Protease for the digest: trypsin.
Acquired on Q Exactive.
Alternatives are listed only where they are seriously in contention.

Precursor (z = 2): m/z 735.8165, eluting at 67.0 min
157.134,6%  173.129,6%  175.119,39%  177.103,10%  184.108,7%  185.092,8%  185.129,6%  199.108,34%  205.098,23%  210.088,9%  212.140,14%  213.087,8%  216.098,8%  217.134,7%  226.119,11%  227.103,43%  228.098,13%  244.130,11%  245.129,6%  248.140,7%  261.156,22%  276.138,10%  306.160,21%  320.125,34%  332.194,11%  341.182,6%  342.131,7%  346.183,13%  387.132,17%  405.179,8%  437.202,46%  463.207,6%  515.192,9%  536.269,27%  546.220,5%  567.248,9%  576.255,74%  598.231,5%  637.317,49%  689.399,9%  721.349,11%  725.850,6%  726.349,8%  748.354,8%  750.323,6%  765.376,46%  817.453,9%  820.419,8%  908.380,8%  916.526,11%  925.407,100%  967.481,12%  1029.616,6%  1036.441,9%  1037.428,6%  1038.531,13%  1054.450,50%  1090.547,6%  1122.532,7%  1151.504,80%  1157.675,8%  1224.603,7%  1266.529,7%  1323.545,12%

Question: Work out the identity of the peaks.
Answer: y1 (175.119) | y2 (306.160) | y3 (437.202) | y4 (536.269) | y5 (637.317) | y6 (765.376) | y7 (925.407) | y7²⁺ (463.207) | y8 (1054.450) | y9 (1151.504) | y9²⁺ (576.255) | y10 (1266.529) | y11 (1323.545) | b2 (205.098) | b3 (320.125) | b5 (546.220) | y6-NH3 (748.354) | y7-NH3 (908.380) | y8-H2O (1036.441) | y8-NH3 (1037.428) | y9-H2O²⁺ (567.248) | a2 (177.103) | int(DP-CO) (185.092) | int(PE-CO) (199.108) | int(DP) (213.087) | int(PE) (227.103) | int(DPE) (342.131) | int(PEC(cam)) (387.132) | int(PEC(cam)Q) (515.192)

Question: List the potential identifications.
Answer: FGDPEC(cam)QTVMMR (almost certain, 99%)

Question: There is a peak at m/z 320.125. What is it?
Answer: The ion at m/z 320.125 is b3, corresponding to the first 3 residues (FGD), charge 1+.

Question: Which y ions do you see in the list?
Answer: y1, y2, y3, y4, y5, y6, y7, y8, y9, y10 and y11.